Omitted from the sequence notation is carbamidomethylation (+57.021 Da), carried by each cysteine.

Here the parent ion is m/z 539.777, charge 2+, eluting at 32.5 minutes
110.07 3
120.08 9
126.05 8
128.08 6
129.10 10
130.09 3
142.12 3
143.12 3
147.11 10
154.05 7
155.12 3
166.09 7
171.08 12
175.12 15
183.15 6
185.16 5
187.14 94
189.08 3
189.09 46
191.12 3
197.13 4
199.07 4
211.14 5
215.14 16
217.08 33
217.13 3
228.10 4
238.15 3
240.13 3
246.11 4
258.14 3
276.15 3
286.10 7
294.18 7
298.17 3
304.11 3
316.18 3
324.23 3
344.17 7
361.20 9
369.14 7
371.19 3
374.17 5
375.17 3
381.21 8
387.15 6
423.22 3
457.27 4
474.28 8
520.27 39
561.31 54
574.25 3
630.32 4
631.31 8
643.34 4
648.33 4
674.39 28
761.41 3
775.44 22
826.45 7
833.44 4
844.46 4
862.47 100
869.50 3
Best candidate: SESTISLWR (confidence 99%)
Explained intensity: 49%
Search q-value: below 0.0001
Source protein: Helix-turn-helix domain protein (Fjoh_4372, A5FBP6)
Organism: Flavobacterium johnsoniae
Neutral mass: 1077.539 Da
Residues the ladder does not order: S1-E2
Peak assignments:
y1 175.12
y2 361.20
y3 474.28
y4 561.31
y5 674.39
y6 775.44
y7 862.47
b2 217.08
b3 304.11
y2-17 344.17
y7-18 844.46
y7-17^2 423.22
b2-18 199.07
b3-18 286.10
b4-18 387.15
a2 189.09
Likely also present: TITLQPFEK/2 at m/z 538.80, with y1 147.11, b2 215.14, y2 276.15, b3 316.18, y4 520.27, y5 648.33, y6 761.41

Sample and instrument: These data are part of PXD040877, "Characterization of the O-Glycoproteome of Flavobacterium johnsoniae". Sample organism: Flavobacterium johnsoniae UW101. Recorded for this sample: strain: UW101; material: soluble fraction; extract: SDS-PAGE gel bands, trypsin digest. Digestion was done with trypsin. Acquisition was done on Orbitrap Fusion Lumos.